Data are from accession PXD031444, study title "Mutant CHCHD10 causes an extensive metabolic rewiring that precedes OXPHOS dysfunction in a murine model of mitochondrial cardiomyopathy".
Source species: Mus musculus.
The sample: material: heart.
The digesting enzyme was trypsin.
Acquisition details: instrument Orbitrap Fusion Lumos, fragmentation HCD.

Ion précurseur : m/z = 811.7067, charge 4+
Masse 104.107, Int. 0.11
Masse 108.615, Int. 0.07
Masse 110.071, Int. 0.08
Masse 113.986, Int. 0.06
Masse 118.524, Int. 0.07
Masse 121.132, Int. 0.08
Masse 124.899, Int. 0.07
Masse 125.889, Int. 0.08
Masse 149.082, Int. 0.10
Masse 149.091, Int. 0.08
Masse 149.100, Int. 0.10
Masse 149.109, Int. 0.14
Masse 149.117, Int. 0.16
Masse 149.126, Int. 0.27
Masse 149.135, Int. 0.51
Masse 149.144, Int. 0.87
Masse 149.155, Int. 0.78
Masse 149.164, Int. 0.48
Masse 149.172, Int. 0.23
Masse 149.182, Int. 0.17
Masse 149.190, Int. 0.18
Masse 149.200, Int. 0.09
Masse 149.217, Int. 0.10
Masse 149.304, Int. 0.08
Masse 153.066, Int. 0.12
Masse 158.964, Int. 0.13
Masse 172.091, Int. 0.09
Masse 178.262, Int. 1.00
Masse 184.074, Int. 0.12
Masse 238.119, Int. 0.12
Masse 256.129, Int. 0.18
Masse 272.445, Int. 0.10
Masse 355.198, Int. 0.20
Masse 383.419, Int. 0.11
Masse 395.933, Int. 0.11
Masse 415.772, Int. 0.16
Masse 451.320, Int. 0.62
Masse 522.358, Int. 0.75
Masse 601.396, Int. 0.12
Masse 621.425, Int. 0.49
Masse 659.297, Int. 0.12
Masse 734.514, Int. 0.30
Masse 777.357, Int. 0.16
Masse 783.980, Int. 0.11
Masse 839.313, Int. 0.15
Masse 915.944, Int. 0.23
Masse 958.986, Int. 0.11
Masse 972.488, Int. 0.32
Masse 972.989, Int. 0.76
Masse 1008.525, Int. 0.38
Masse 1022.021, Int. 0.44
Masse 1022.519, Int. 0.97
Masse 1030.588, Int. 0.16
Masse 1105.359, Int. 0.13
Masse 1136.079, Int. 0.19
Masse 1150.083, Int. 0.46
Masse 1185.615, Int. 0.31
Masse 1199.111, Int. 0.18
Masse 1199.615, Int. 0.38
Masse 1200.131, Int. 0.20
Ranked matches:
* RAFSEADMERPLQELGLVPSAVLIVAK(tmtpro)	90%
Modifications: a TMTpro tag on K27
Elemental formula: C139[13C]7H244N36[15N]2O42S
Calculated monoisotopic mass: 3242.8022 Da
Error: -1.4 ppm
Source protein: UBX domain-containing protein 1 (Ubxn1, Q922Y1)
Residues: 267-293
Organism: Mus musculus
Neutral mass: 3242.798 Da
Peak annotations: {"b18++ isotope": 1022.519, "y2": 522.358, "y1": 451.320, "y3": 621.425, "b18++": 1022.021, "b22++ isotope": 1199.615, "b17++": 972.488, "y4": 734.514, "b16++": 915.944, "int. VPSA": 355.198, "int. PSA": 256.129, "b22++": 1199.111, "b7": 777.357, "int. PSA-H2O": 238.119, "y9++": 601.396}